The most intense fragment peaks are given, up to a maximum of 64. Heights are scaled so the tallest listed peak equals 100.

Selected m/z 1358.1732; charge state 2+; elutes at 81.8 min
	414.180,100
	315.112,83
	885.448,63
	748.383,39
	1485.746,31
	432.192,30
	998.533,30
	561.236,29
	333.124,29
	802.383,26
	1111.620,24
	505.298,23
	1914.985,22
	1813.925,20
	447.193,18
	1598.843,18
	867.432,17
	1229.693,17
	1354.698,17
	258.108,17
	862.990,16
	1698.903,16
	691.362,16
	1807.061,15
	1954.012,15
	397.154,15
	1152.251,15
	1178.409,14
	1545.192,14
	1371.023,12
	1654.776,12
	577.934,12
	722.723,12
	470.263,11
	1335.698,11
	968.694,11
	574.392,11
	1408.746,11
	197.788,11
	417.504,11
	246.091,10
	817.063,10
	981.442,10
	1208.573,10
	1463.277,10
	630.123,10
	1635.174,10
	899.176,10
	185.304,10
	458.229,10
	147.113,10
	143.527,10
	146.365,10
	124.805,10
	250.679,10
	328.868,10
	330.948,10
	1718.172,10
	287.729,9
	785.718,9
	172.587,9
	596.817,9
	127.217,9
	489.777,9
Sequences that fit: {"(carb)-AMSVEQLTDVLMNEILHGADGTSIK": 0.99}
Mods: carbamylation on the N-terminus; Chemical formula: C114H191N31O41S2; Monoisotopic mass: 2714.3255 Da; Protein match: N-acetyltaurine hydrolase (PTER, Q96BW5); Position in protein: 139-163; Observed mass: 2714.332 Da
Peak assignments:
y1	147.113
b2	246.091
int. EQ	258.108
b3-H2O	315.112
b3	333.124
b4-H2O	414.180
b4	432.192
int. MSVE	447.193
int. QLTD	458.229
int. VEQL	470.263
y5	505.298
b5	561.236
y7	691.362
y8	748.383
b7	802.383
y9-H2O	867.432
y9	885.448
y10	998.533
y11	1111.620
y13	1354.698
y14	1485.746
y15	1598.843

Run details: The material is from Homo sapiens. Sample conditions: clinical group: histologically normal; time: adult; material: CD4+ T cells; extract: basic reversed-phase peptide fractionation; method: basic reversed-phase fractionation, LTQ Orbitrap Elite; fraction: 01. For digestion, trypsin was used. The experiment used HCD for fragmentation.